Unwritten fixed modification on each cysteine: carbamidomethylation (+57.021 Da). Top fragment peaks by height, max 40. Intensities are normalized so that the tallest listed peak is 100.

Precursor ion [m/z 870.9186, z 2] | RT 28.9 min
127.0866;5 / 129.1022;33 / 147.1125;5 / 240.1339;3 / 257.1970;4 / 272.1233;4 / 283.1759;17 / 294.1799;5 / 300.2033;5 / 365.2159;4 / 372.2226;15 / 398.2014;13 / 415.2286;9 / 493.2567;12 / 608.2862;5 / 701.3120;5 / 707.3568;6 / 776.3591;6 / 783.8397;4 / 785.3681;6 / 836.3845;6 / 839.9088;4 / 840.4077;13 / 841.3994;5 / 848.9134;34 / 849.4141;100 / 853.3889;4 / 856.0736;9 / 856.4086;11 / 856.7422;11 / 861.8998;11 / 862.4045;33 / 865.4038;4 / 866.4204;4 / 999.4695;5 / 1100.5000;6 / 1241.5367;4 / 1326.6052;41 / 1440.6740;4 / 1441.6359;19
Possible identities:
#1 (+43.01)-KKDPETYEVDSGTTK: secure
Mods: carbamylation on the N-terminus
Elemental formula: C73H117N19O30
Monoisotopic mass: 1739.8214 Da
Precursor error: +0.7 ppm
Protein: DNA-directed RNA polymerase I subunit RPA43 (POLR1F, Q3B726)
Protein positions: 232-246
Measured neutral mass: 1739.823 Da
Stretches of unproven order: P4-E5, Y7-E8, S11-T14
Fragment ions:
127.0866;5 (?) / 129.1022;33 (y(1)-H2O) / 147.1125;5 (y(1)) / 240.1339;3 (?) / 257.1970;4 (?) / 272.1233;4 (?) / 283.1759;17 (b(2)-NH3) / 294.1799;5 (?) / 300.2033;5 (b(2)) / 365.2159;4 (?) / 372.2226;15 (?) / 398.2014;13 (b(3)-NH3) / 415.2286;9 (b(3)) / 493.2567;12 (y(5)) / 608.2862;5 (y(6)) / 701.3120;5 (?) / 707.3568;6 (y(7)) / 776.3591;6 (y(14)-H2O++) / 783.8397;4 (?) / 785.3681;6 (y(14)++) / 836.3845;6 (?) / 839.9088;4 (?) / 840.4077;13 (?) / 841.3994;5 (?) / 848.9134;34 (?) / 849.4141;100 (?) / 853.3889;4 (?) / 856.0736;9 (?) / 856.4086;11 (?) / 856.7422;11 (?) / 861.8998;11 (precursor-H2O++) / 862.4045;33 (precursor-NH3++) / 865.4038;4 (?) / 866.4204;4 (?) / 999.4695;5 (y(9)) / 1100.5000;6 (y(10)) / 1241.5367;4 (?) / 1326.6052;41 (y(12)) / 1440.6740;4 (?) / 1441.6359;19 (y(13))

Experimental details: This one is from Homo sapiens. The sample: strain: LoVo. Cleaved with trypsin. Fragmentation technique: HCD.